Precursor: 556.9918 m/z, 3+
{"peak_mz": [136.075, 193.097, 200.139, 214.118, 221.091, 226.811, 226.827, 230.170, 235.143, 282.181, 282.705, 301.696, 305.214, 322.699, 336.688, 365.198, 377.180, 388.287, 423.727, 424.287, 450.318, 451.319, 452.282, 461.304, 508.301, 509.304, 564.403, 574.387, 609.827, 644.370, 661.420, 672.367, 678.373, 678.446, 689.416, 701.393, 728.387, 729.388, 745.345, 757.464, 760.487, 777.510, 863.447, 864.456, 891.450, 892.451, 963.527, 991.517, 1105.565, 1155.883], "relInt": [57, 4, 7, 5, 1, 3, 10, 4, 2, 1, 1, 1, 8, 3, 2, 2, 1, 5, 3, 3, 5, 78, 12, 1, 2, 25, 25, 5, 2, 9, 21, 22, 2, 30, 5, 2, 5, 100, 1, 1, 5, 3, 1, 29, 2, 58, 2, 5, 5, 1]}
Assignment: [+304.2071]-FGYGYVNLK[+304.2071], near certain
Formula: C68[13C]14H123N13[15N]4O19
Theoretical neutral mass: 1667.9532 Da
Share of listed intensity explained: 87%
Bond coverage: 8 of 8
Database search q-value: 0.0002
Neutral mass: 1667.954 Da
Fragment ions: 451.319 [y1], 564.403 [y2], 282.705 [y2 2+], 678.446 [y3], 777.510 [y4], 452.282 [b1], 509.304 [b2], 672.367 [b3], 729.388 [b4], 892.451 [b5], 991.517 [b6], 1105.565 [b7], 661.420 [y3-NH3], 760.487 [y4-NH3], 424.287 [a1], 644.370 [a3], 701.393 [a4], 864.456 [a5], 963.527 [a6], 193.097 [internal GY-CO], 214.118 [internal VN], 221.091 [internal GY], 377.180 [internal YVN], 136.075 [imm(Y)], 305.214 [cleaved tag]

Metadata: Proteins were proteolysed with trypsin. Mass spectrometer used: Orbitrap Fusion Lumos.